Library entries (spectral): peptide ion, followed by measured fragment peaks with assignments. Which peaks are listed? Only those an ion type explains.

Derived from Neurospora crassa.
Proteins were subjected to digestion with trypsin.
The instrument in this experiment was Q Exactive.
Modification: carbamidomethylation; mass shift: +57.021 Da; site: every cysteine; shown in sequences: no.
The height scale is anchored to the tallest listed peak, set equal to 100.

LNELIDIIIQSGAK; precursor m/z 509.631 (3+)
* {944.533, 4} "y9"
* {716.430, 31} "y7"
* {698.368, 17} "b6"
* {681.345, 13} "b6-NH3"
* {680.366, 3} "b6-H2O"
* {603.346, 100} "y6"
* {583.339, 9} "b5"
* {490.261, 39} "y5"
* {473.235, 32} "y5-NH3"
* {472.255, 17} "y5-H2O"
* {470.261, 29} "b4"
* {455.289, 6} "internal-LIDI"
* {453.232, 15} "b4-NH3"
* {442.264, 7} "a4"
* {362.203, 57} "y4"
* {357.176, 55} "b3"
* {355.232, 3} "internal-IIQ"
* {344.191, 3} "y4-H2O"
* {344.154, 10} "internal-QSGA"
* {342.202, 19} "internal-LID"
* {340.148, 15} "b3-NH3"
* {339.166, 7} "b3-H2O"
* {329.182, 10} "a3"
* {275.171, 18} "y3"
* {244.092, 13} "internal-NE"
* {243.133, 7} "internal-EL"
* {242.150, 13} "internal-IQ"
* {229.118, 13} "internal-ID"
* {228.134, 31} "b2"
* {227.175, 9} "internal-LI"
* {225.123, 6} "internal-EL-H2O"
* {218.150, 7} "y2"
* {216.097, 11} "internal-QS"
* {215.138, 9} "internal-EL-CO"
* {211.107, 7} "b2-NH3"
* {201.124, 16} "y2-NH3"
* {200.139, 6} "a2"
* {199.180, 25} "internal-LI-CO"
* {198.088, 3} "internal-QS-H2O"
* {147.113, 24} "y1"
* {130.087, 13} "y1-NH3"
* {129.102, 28} "y1-H2O"
* {102.055, 7} "imm(E)"
* {101.071, 7} "imm(Q)"
Match confidence: 99%

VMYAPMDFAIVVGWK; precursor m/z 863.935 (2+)
* {1316.658, 3} "y12-NH3"
* {1262.662, 13} "y11"
* {1165.606, 9} "y10"
* {1034.568, 15} "y9"
* {919.543, 9} "y8"
* {772.476, 7} "y7"
* {701.435, 10} "y6"
* {675.316, 22} "internal-PMDFAI"
* {631.838, 6} "y11²⁺"
* {588.350, 20} "y5"
* {562.232, 31} "internal-PMDFA"
* {491.193, 11} "internal-PMDF"
* {489.283, 22} "y4"
* {463.199, 8} "internal-MYAP"
* {447.224, 8} "internal-DFAI"
* {431.267, 5} "internal-FAIV"
* {415.164, 6} "internal-APMD"
* {394.180, 32} "b3"
* {390.213, 23} "y3"
* {376.168, 3} "b3-H2O"
* {366.147, 11} "internal-MYA"
* {344.127, 42} "internal-PMD"
* {334.139, 7} "internal-DFA"
* {333.192, 10} "y2"
* {332.196, 6} "internal-FAI"
* {295.111, 11} "internal-MY"
* {284.197, 3} "internal-AIV"
* {267.116, 12} "internal-MY-CO"
* {235.107, 13} "internal-YA"
* {231.116, 100} "b2"
* {229.100, 9} "internal-PM"
* {219.113, 3} "internal-FA"
* {207.113, 12} "internal-YA-CO"
* {203.121, 84} "a2"
* {201.106, 17} "internal-PM-CO"
* {185.129, 5} "internal-AI"
* {169.097, 5} "internal-AP"
* {159.092, 18} "imm(W)"
* {147.113, 13} "y1"
* {141.102, 4} "internal-AP-CO"
* {136.076, 78} "imm(Y)"
* {130.086, 5} "y1-NH3"
* {129.102, 14} "y1-H2O"
* {120.081, 15} "imm(F)"
* {104.053, 10} "imm(M)"
Match confidence: 99%

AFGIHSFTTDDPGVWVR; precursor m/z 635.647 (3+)
* {713.409, 79} "y6"
* {616.356, 50} "y5"
* {559.336, 15} "y4"
* {526.278, 11} "b5"
* {460.267, 33} "y3"
* {357.211, 26} "y6²⁺"
* {308.171, 8} "internal-GIH"
* {276.133, 8} "b3"
* {274.187, 9} "y2"
* {254.149, 13} "internal-PGV"
* {219.112, 10} "b2"
* {191.118, 30} "a2"
* {175.119, 45} "y1"
* {159.091, 41} "imm(W)"
* {158.092, 8} "y1-NH3"
* {120.081, 100} "imm(F)"
* {110.072, 79} "imm(H)"
Match confidence: 99%

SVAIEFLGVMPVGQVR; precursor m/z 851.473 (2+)
* {1331.714, 16} "y12"
* {1202.669, 22} "y11"
* {1055.603, 33} "y10"
* {942.518, 100} "y9"
* {885.499, 19} "y8"
* {786.429, 49} "y7"
* {769.405, 5} "y7-NH3"
* {655.388, 55} "y6"
* {638.363, 10} "y6-NH3"
* {629.330, 8} "b6-H2O"
* {500.276, 8} "b5"
* {482.261, 12} "b5-H2O"
* {390.202, 7} "internal-IEF"
* {382.209, 7} "internal-PVGQ"
* {372.191, 5} "internal-IEF-H2O"
* {371.233, 7} "b4"
* {353.220, 11} "b4-H2O"
* {343.236, 7} "a4"
* {314.172, 13} "internal-AIE"
* {285.157, 5} "internal-VGQ"
* {277.118, 6} "internal-EF"
* {274.187, 7} "y2"
* {261.160, 5} "internal-FL"
* {258.145, 53} "b3"
* {257.160, 4} "y2-NH3"
* {254.149, 6} "internal-PVG"
* {249.123, 10} "internal-EF-CO"
* {243.133, 12} "internal-IE"
* {240.134, 8} "b3-H2O"
* {233.166, 5} "internal-FL-CO"
* {215.139, 6} "internal-IE-CO"
* {197.129, 6} "internal-PV"
* {187.108, 35} "b2"
* {185.128, 19} "internal-AI"
* {175.119, 30} "y1"
* {171.113, 7} "internal-VA"
* {169.134, 5} "internal-PV-CO"
* {159.113, 17} "a2"
* {158.092, 5} "y1-NH3"
* {157.134, 19} "internal-AI-CO"
* {157.097, 8} "internal-GV"
* {129.102, 19} "internal-GV-CO"
* {120.081, 44} "imm(F)"
* {102.055, 8} "imm(E)"
* {101.071, 5} "imm(Q)"
Match confidence: 99%

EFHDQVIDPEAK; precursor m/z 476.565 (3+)
* {756.325, 7} "b6"
* {738.315, 9} "b6-H2O"
* {672.352, 3} "y6"
* {657.264, 16} "b5"
* {639.250, 28} "b5-H2O"
* {559.273, 12} "y5"
* {529.207, 8} "b4"
* {528.220, 13} "internal-FHDQ"
* {511.193, 20} "b4-H2O"
* {444.245, 53} "y4"
* {414.177, 3} "b3"
* {396.166, 7} "b3-H2O"
* {342.129, 7} "internal-DPE"
* {329.182, 9} "y3-H2O"
* {298.139, 13} "internal-PEA"
* {222.625, 3} "y4²⁺"
* {218.150, 34} "y2"
* {201.123, 17} "y2-NH3"
* {200.139, 8} "y2-H2O"
* {147.113, 23} "y1"
* {130.086, 23} "y1-NH3"
* {129.102, 45} "y1-H2O"
* {120.081, 100} "imm(F)"
* {110.071, 37} "imm(H)"
* {102.055, 7} "a1"
* {101.071, 9} "imm(Q)"
Match confidence: 99%